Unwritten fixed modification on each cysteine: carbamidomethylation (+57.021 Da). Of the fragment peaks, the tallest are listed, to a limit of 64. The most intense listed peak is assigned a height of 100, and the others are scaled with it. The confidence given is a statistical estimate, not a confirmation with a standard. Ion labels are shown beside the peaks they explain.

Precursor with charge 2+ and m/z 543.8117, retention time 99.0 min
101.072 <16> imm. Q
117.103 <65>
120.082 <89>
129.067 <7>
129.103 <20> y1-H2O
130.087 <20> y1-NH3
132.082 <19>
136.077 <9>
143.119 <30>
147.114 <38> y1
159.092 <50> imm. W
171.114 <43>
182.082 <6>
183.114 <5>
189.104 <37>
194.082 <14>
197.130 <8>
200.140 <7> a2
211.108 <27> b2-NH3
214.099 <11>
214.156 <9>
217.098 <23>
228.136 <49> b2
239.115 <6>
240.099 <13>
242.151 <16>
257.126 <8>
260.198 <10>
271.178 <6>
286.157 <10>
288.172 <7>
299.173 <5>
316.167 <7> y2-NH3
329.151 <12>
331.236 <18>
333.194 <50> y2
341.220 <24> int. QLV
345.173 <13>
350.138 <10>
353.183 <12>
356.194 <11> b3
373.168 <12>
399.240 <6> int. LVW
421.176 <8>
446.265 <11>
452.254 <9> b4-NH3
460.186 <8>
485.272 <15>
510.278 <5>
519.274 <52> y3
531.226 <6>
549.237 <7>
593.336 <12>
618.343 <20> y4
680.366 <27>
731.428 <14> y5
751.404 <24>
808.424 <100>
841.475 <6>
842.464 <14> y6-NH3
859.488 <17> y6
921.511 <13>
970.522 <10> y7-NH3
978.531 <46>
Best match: VQQLVWWK
Estimated probability: 99%
Mods: none | Elemental formula: C54H79N13O11 | Theoretical neutral mass: 1085.6022 Da | Backbone bonds with an ion: 6 of 7 | From protein: NAD-dependent epimerase/dehydratase domain-containing protein (CAALFM_C301610WA, A0A1D8PJA6) | Organism: Candida albicans

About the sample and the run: Taxonomy: Candida albicans. The sample: material: isolated mitochondria; extract: FASP trypsin digest. Protease used: trypsin. Spectra were acquired by HCD fragmentation; the instrument was LTQ Orbitrap Elite.